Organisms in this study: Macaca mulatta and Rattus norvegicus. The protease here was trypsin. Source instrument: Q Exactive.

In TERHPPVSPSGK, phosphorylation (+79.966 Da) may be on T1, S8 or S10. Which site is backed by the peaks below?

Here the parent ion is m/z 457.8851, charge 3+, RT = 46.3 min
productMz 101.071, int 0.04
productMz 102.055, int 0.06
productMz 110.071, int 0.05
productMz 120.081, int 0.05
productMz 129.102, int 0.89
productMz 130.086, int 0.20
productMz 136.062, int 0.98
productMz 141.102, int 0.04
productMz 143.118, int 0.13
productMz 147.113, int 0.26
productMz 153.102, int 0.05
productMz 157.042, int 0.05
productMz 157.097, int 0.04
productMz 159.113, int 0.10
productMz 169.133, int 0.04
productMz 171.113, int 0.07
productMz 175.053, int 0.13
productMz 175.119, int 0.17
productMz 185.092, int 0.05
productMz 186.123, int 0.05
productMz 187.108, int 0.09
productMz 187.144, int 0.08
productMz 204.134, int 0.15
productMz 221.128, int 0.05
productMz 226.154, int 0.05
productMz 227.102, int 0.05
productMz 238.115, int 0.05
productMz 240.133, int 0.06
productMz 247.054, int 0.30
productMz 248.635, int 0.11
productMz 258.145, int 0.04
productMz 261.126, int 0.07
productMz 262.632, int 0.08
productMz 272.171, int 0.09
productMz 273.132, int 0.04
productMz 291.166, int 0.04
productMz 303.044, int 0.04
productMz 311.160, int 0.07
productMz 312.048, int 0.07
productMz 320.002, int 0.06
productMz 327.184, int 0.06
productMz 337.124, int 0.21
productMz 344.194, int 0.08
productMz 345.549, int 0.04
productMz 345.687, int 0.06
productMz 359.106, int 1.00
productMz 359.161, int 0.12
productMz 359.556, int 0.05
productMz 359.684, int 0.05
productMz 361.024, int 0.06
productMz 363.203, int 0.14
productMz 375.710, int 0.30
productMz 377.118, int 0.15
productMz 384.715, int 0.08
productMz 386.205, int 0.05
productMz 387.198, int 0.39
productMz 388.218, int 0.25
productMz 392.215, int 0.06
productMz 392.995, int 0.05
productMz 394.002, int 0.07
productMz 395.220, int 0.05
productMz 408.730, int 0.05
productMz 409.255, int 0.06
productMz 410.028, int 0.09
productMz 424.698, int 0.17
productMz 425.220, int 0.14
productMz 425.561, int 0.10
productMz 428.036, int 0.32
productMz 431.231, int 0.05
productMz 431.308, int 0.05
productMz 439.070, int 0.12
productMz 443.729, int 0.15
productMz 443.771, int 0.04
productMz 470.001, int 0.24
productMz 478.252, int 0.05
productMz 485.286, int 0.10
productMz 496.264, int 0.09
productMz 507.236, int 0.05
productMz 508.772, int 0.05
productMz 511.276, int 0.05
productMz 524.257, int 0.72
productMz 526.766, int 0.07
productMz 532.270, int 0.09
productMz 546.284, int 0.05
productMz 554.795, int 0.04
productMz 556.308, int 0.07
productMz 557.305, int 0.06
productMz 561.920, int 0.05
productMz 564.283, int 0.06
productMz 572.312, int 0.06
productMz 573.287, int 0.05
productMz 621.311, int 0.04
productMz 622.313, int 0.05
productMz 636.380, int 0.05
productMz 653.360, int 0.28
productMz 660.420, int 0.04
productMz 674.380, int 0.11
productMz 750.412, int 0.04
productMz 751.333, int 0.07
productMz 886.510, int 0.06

The site of modification is S8; the peptide is TERHPPVS[Phospho]PSGK. Evidence: y3 at 291.166 and y4 at 388.218. Fits S8. Does not fit S10. The signal assigned to b3 at 387.198, y8²⁺ at 424.698 and b4 at 524.257 is compatible with S8 and not with T1.

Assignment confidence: 99%
What each peak is: y1 (147.113) | y2 (204.134) | y3 (291.166) | y4 (388.218) | y7 (751.333) | y8²⁺ (424.698) | b3 (387.198) | b4 (524.257) | b4²⁺ (262.632) | b5 (621.311) | b5²⁺ (311.160) | b6²⁺ (359.684) | y1-H2O (129.102) | y1-NH3 (130.086) | y2-H2O (186.123) | y2-NH3 (187.108) | y6-H3PO4 (556.308) | y7-H3PO4 (653.360) | y7-H3PO4²⁺ (327.184) | y8-H3PO4 (750.412) | y8-H3PO4²⁺ (375.710) | b8-H3PO4²⁺ (443.729) | b11-H3PO4²⁺ (564.283) | a4 (496.264) | Imm-E (102.055) | Imm-H (110.071)